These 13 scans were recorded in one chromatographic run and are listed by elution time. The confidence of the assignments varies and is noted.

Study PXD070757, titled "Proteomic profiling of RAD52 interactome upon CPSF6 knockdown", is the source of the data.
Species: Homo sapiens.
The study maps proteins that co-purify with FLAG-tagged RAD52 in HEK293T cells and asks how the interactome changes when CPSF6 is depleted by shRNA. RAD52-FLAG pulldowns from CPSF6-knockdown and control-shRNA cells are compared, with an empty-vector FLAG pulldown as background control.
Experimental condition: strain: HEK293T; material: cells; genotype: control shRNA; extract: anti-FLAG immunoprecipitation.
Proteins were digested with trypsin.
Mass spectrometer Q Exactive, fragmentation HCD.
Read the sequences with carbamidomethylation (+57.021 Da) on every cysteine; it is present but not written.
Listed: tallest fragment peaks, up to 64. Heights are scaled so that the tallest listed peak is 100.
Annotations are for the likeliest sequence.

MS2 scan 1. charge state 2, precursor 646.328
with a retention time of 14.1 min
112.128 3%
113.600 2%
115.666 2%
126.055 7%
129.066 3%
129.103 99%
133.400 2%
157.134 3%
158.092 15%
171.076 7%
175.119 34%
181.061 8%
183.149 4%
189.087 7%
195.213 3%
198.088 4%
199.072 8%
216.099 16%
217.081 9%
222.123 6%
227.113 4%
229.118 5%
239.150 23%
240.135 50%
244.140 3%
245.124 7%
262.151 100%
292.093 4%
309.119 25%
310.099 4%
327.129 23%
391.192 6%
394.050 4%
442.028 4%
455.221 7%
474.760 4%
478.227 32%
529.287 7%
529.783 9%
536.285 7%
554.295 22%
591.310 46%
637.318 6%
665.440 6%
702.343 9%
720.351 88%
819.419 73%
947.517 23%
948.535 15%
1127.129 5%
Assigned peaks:
y1 175.119
y2 262.151
y3 391.192
y4 478.227
y5 591.310
y6 720.351
y7 819.419
y8 947.517
b2 217.081
y1-NH3 158.092
y2-H2O 244.140
y2-NH3 245.124
y6-H2O 702.343
y9-H2O^2 529.287
y9-NH3^2 529.783
b2-H2O 199.072
b3-H2O 327.129
b4-H2O 455.221
b5-H2O 554.295
a2 189.087
precursor-H2O^2 637.318
internal-SQ-H2O 198.088
internal-SQ 216.099
internal-VE 229.118
Peptide candidates: {"ESQKVELSESR": "confident, 99%"}
Theoretical neutral mass: 1290.6416 Da; Neutral mass: 1290.641 Da; Stretches of unproven order: E1-S2

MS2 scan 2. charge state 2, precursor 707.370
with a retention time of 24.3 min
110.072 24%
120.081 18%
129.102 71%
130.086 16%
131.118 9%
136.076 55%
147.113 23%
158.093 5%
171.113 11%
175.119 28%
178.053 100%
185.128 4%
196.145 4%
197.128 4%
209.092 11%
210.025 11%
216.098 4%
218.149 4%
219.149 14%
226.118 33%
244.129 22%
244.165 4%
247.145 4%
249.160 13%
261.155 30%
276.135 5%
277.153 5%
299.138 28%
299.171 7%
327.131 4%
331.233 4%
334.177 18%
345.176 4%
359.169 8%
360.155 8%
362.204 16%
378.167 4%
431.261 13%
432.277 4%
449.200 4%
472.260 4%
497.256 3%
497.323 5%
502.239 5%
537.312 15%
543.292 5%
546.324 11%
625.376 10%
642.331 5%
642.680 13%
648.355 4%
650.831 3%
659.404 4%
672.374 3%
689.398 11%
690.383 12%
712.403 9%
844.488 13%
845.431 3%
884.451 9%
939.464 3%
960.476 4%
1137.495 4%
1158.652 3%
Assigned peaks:
y1 147.113
y2 261.155
y3 362.204
y5 546.324
y6 659.404
y8 844.488
b2 327.131
b6^2 378.167
b8 939.464
y1-H2O 129.102
y1-NH3 130.086
y2-NH3 244.129
y3-NH3 345.176
a2 299.138
internal-NAI 299.171
imm(Y) 136.076
Peptide candidates: {"YYDKNAIAITNK": "confident, 99%"}
Theoretical neutral mass: 1412.7300 Da; Neutral mass: 1412.725 Da; Stretches of unproven order: D3-K4, N5-A6

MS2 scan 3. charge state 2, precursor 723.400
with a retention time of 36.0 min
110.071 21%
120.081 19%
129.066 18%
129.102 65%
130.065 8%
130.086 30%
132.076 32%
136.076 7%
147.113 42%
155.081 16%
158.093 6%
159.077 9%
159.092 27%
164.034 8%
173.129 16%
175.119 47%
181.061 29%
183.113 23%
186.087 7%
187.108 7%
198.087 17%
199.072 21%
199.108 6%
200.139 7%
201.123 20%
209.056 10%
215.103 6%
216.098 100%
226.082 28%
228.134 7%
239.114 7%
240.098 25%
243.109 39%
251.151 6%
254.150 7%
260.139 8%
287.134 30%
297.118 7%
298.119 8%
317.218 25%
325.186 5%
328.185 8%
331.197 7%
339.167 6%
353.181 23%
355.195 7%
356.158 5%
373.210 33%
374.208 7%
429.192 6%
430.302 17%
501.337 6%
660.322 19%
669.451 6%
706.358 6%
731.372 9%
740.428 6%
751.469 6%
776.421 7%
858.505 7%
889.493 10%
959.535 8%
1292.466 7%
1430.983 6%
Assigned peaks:
y1 147.113
y3 317.218
y4 430.302
y5 501.337
y8 858.505
b2 216.098
b3 287.134
y1-H2O 129.102
y1-NH3 130.086
y7-NH3 740.428
b2-H2O 198.087
b2-NH3 199.072
b4-H2O 356.158
internal-ASLT 373.210
Peptide candidates: {"SQASLTTQQAIGLK": "confident, 99%"}
Theoretical neutral mass: 1444.7886 Da; Neutral mass: 1444.785 Da; Stretches of unproven order: S1-Q2, S4-T6, T7-Q9, G12-L13

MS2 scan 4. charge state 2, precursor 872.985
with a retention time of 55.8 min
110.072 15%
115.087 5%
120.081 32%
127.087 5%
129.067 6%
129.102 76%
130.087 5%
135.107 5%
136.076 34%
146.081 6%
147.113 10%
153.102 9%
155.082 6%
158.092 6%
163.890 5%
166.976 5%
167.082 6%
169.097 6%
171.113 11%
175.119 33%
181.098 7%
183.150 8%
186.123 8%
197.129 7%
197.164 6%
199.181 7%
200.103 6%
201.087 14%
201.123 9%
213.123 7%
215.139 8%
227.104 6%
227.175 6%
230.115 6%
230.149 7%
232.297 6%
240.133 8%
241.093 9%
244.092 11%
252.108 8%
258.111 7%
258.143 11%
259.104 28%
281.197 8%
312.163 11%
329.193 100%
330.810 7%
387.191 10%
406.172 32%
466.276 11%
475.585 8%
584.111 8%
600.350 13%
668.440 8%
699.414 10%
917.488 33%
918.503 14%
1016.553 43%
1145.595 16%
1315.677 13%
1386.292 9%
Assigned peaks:
y1 175.119
y3 329.193
y6 600.350
y7 699.414
y9 917.488
y10 1016.553
y11 1145.595
b2 230.149
y1-NH3 158.092
y3-NH3 312.163
b2-NH3 213.123
internal-LSG-H2O 240.133
internal-LSG 258.143
Peptide candidates: {"KTLSGLEVSMVTAVPGR": "confident, 99%"}
Theoretical neutral mass: 1743.9553 Da; Neutral mass: 1743.955 Da; Stretches of unproven order: K1-T2, L3-L6, S9-M10, T12-V14, P15-G16

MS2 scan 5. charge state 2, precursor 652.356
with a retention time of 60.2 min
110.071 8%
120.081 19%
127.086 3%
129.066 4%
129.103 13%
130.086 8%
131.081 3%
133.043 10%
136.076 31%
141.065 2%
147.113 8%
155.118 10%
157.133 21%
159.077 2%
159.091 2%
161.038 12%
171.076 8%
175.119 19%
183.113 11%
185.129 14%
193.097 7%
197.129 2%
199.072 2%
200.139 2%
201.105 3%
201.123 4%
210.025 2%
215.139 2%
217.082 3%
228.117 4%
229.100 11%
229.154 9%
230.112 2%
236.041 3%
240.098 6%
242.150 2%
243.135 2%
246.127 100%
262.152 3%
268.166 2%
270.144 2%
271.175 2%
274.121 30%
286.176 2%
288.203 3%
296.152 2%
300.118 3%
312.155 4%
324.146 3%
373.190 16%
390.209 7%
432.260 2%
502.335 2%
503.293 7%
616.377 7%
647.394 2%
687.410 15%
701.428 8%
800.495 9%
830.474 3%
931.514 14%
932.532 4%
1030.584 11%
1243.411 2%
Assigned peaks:
y1 175.119
y2 288.203
y4 502.335
y6 701.428
y7 830.474
y8 931.514
y9 1030.584
b2 274.121
b3 373.190
y2-NH3 271.175
a1 133.043
a2 246.127
internal-VT-H2O 183.113
internal-TL-H2O 197.129
internal-VT 201.123
internal-TL 215.139
internal-QT 230.112
Peptide candidates: {"CLVTEAQTLLR": "confident, 99%"}
Theoretical neutral mass: 1302.6966 Da; Neutral mass: 1302.697 Da; Stretches of unproven order: C1-L2, A6-Q7, T8-L9
Likely also present: ALTSEIALLQSR (2+), giving b2 185.129, y2 262.152, b3 286.176, y3 390.209, y4 503.293, y5 616.377, y6 687.410, y7 800.495

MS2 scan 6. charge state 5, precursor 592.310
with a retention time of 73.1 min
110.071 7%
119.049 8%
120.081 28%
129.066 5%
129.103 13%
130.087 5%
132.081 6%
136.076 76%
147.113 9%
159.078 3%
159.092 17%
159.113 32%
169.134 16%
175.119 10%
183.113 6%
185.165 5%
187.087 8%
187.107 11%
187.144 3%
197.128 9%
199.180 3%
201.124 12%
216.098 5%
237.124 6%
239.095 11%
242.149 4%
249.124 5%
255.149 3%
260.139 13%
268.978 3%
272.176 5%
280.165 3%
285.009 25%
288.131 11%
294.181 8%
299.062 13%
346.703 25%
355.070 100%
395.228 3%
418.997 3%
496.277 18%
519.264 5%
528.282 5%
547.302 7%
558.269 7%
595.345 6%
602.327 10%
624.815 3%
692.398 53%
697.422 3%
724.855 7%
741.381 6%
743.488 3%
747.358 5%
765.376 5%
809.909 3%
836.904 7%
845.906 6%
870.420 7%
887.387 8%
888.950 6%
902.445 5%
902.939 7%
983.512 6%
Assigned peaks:
y1 175.119
b10^2 519.264
a2 199.180
imm(H) 110.071
imm(Y) 136.076
Peptide candidates: {"ILQACGGHSLGAYSVSSGIQLIREDVAR": "possible, 60%"}
Neutral mass: 2956.514 Da

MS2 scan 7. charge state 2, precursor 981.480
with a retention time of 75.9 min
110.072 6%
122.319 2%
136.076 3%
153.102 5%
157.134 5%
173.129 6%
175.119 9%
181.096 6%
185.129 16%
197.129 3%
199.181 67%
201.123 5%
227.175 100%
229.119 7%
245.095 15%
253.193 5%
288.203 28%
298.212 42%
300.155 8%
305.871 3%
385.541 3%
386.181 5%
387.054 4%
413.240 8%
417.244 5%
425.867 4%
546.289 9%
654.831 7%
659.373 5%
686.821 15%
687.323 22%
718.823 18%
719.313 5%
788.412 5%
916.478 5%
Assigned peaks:
y1 175.119
y2 288.203
y3 417.244
y4 546.289
y5 659.373
y6 788.412
y7 916.478
y11^2 718.823
b2 227.175
b3 298.212
y11-CH4SO^2 686.821
a2 199.181
internal-LA-CO 157.134
internal-LA 185.129
internal-LD-CO 201.123
internal-LD 229.119
internal-PM(ox) 245.095
internal-ALD 300.155
internal-LALD 413.240
y11-CH4SO^2 isotope 687.323
Peptide candidates: {"LLALDPM(ox)M(ox)EQEIEEIR": "confident, 99%"}
Theoretical neutral mass: 1960.9486 Da; Neutral mass: 1960.945 Da; Stretches of unproven order: L4-D5, P6-E9

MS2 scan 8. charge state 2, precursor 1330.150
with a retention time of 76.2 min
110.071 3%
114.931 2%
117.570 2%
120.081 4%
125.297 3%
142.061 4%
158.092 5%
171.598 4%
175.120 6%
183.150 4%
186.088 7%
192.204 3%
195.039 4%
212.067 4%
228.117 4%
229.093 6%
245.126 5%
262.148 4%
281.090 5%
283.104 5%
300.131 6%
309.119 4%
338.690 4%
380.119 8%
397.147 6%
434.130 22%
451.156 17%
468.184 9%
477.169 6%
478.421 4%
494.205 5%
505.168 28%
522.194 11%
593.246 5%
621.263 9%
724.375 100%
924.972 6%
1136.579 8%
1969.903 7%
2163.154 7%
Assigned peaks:
y1 175.120
y6 724.375
y10 1136.579
b2 186.088
b3 300.131
y2-NH3 245.126
b3-NH3 283.104
b4-NH3 397.147
b5-NH3 468.184
a2 158.092
internal-NN 229.093
imm(F) 120.081
Peptide candidates: {"ANNNAAVAPTTCPLQPVTDPFAFSR": "probable, 90%"}
Theoretical neutral mass: 2658.2860 Da; Neutral mass: 2658.285 Da; Stretches of unproven order: A1-N2, N4-Q15, P16-D19, P20-S24

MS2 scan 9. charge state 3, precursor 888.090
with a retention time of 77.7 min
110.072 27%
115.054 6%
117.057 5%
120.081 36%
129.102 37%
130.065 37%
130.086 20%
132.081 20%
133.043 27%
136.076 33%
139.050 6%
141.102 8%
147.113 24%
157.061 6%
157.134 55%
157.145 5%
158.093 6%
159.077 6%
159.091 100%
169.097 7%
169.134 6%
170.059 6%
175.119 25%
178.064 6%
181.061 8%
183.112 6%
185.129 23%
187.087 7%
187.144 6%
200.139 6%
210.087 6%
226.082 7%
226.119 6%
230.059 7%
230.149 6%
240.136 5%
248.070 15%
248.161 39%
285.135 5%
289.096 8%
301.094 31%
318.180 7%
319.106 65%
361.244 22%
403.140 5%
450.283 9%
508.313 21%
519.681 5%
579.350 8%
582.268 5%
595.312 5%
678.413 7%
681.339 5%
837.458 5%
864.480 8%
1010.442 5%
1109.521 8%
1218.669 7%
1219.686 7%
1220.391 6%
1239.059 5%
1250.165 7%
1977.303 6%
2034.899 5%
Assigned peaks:
y1 147.113
y2 248.161
y3 361.244
y4 508.313
y5 579.350
y6 678.413
y8 864.480
b2 185.129
b10 1109.521
y1-H2O 129.102
y1-NH3 130.086
y2-H2O 230.149
y11-H2O^2 595.312
a2 157.134
internal-PA-CO 141.102
internal-TG 159.077
internal-PA 169.097
internal-HF 285.135
internal-CQ 289.096
internal-VAF 318.180
internal-CQN 403.140
internal-PAHFE 582.268
internal-PAHFEV 681.339
imm(H) 110.072
imm(F) 120.081
imm(C(cam)) 133.043
imm(W) 159.091
Peptide candidates: {"ALEDPAHFEVWCQNTGEVAFLTK": "probable, 90%"}
Theoretical neutral mass: 2661.2533 Da; Neutral mass: 2661.248 Da; Stretches of unproven order: A1-L2, E3-V10, W11-T15, G16-E17

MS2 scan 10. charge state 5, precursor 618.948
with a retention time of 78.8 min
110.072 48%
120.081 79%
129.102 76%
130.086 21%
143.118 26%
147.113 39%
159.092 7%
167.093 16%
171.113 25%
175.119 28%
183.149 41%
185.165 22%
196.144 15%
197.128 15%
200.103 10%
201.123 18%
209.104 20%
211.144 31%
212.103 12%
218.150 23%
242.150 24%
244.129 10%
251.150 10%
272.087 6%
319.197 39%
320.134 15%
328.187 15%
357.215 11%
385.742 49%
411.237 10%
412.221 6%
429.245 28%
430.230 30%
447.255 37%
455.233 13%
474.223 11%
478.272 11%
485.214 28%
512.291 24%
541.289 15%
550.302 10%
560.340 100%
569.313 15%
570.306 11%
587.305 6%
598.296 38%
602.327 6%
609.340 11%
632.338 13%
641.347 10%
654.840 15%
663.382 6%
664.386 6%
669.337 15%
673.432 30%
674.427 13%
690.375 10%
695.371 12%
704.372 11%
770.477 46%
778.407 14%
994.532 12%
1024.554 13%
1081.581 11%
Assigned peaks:
y1 147.113
y2 218.150
y3 319.197
y4 447.255
y5 560.340
y7 770.477
y7^2 385.742
b2 171.113
b5 550.302
b6 663.382
b7 778.407
b12^2 654.840
b13^2 704.372
y1-H2O 129.102
y1-NH3 130.086
y2-NH3 201.123
y4-H2O 429.245
y4-NH3 430.230
b11-H2O^2 602.327
b13-H2O^2 695.371
a2 143.118
internal-PL-CO 183.149
internal-PL 211.144
internal-IQ 242.150
internal-DK 244.129
internal-HL 251.150
internal-LVD 328.187
internal-LDK 357.215
imm(H) 110.072
Peptide candidates: {"VAIEHLDKISDSVLVDIKDTEPLIQTAK": "probable, 90%"}
Theoretical neutral mass: 3089.6860 Da; Neutral mass: 3089.704 Da; Stretches of unproven order: V1-A2, I3-H5, K8-S12, L14-E21, P22-L23

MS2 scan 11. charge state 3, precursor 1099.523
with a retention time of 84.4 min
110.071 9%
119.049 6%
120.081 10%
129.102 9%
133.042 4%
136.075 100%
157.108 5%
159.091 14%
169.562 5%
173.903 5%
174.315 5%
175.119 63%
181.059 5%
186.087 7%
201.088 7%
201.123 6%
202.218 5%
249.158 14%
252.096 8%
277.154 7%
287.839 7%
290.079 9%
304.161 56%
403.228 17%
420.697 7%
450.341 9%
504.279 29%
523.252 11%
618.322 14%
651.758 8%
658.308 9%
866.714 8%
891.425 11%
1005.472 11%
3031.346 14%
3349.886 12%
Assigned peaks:
y1 175.119
y2 304.161
y3 403.228
y4 504.279
y5 618.322
y7 891.425
y8 1005.472
b12^2 658.308
y1-H2O 157.108
internal-GGA 186.087
internal-AE 201.088
internal-TV 201.123
internal-YL-CO 249.158
internal-YL 277.154
internal-CE 290.079
imm(H) 110.071
imm(C(cam)) 133.042
imm(Y) 136.075
imm(W) 159.091
Peptide candidates: {"HQSAVCELGGYLYIIGGAESWNCLNTVER": "probable, 90%"}
Theoretical neutral mass: 3295.5390 Da; Neutral mass: 3295.547 Da; Stretches of unproven order: H1-L12, Y13-W21, C23-L24

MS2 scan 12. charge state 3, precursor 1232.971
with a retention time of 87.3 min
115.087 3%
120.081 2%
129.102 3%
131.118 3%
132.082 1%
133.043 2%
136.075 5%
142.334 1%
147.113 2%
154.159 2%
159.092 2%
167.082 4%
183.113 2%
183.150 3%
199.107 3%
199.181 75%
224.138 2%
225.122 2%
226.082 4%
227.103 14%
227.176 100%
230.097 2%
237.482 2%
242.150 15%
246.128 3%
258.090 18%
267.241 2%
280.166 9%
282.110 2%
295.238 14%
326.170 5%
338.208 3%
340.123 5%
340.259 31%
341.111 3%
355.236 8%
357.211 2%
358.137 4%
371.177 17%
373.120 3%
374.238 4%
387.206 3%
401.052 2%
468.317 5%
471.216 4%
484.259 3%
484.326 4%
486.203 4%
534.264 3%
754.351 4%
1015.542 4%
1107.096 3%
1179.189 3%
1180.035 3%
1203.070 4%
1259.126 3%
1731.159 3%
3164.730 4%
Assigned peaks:
y1 147.113
y3 374.238
y4 534.264
y6 754.351
y21^2 1259.126
b2 227.176
b3 340.259
y1-H2O 129.102
y3-NH3 357.211
a2 199.181
internal-PE-CO 199.107
internal-PE 227.103
internal-PC-CO 230.097
internal-LQ 242.150
internal-PC 258.090
internal-PEV 326.170
internal-LLQ 355.236
internal-QND 358.137
internal-CLL 387.206
internal-LLLQ 468.317
internal-LQND 471.216
internal-PCLL 484.259
internal-DPCL 486.203
imm(C(cam)) 133.043
imm(Y) 136.075
Peptide candidates: {"ILLLQNDPCLLPEVCLLYNKGEALYGYCNLK": "possible, 60%"}
Neutral mass: 3695.891 Da

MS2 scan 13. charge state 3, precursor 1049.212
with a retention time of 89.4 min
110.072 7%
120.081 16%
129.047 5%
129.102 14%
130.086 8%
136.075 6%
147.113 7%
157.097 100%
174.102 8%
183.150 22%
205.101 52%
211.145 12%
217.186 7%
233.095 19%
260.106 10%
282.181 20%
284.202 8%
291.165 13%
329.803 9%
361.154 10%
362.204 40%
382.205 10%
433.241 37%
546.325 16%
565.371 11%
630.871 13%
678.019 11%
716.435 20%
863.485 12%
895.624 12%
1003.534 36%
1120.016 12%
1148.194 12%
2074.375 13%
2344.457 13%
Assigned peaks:
y1 147.113
y3 291.165
y4 362.204
y5 433.241
y6 546.325
y8 716.435
y11 1003.534
b2 233.095
b3 361.154
y1-H2O 129.102
y1-NH3 130.086
a2 205.101
internal-PL-CO 183.150
internal-PL 211.145
internal-MQ 260.106
internal-PLA 282.181
internal-PLAVLA 565.371
imm(H) 110.072
imm(F) 120.081
Peptide candidates: {"TMQPLAVLAFHSAAVQCVAFTADGLLAAGSK": "probable, 90%"}
Theoretical neutral mass: 3144.6100 Da; Neutral mass: 3144.614 Da; Stretches of unproven order: T1-M2, P4-F20, T21-D23, G24-L25, G29-S30